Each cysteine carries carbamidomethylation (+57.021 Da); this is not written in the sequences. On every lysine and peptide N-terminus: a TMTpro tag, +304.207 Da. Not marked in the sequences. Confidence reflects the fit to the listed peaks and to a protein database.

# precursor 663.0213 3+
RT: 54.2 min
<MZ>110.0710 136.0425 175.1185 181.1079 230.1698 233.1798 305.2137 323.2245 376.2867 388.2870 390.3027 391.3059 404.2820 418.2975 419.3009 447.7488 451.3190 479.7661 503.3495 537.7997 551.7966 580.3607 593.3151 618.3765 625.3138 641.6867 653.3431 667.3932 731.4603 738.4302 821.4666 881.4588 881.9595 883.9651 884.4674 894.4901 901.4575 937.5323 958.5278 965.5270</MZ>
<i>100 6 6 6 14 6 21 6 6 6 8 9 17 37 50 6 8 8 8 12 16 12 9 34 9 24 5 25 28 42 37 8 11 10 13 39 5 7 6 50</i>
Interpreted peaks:
| m/z | ion |
|---|---|
| 580.3607 | y2 +KE |
| 667.3932 | y3 +S |
| 738.4302 | y4 +A |
| 404.2820 | b1 +V |
| 503.3495 | b2 +V |
| 618.3765 | b3 +D |
| 731.4603 | b4 +L |
| 894.4901 | b5 +M[Dioxidation] |
| 965.5270 | b6 +A |
| 551.7966 | b7(2+) +H |
| 625.3138 | b8(2+) +M[Oxidation] |
| 821.4666 | y5-CH4SO |
| 958.5278 | y6-CH4SO |
| 376.2867 | a1 |
| 937.5323 | a6 |
| 641.6867 | precursor-CH4SO(3+) |
| 110.0710 | imm(H) |
| 305.2137 | cleaved tag |
Best hit: VVDLM[Dioxidation]AHM[Oxidation]ASKE (90%)
Mods: dioxidation on M5 and oxidation on M8
Formula: C72[13C]14H145N17[15N]4O27S2
Calculated mass: 1986.0411 Da
Error: +0.5 ppm
Cleavages seen: 10 of 11
Source protein: Glyceraldehyde-3-phosphate dehydrogenase (GAPDH, P04406)
Location: 324-335

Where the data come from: Sample species: Homo sapiens. Enzyme used for proteolysis: trypsin. Peptides were fragmented with HCD and the spectra were recorded on Orbitrap Exploris 480.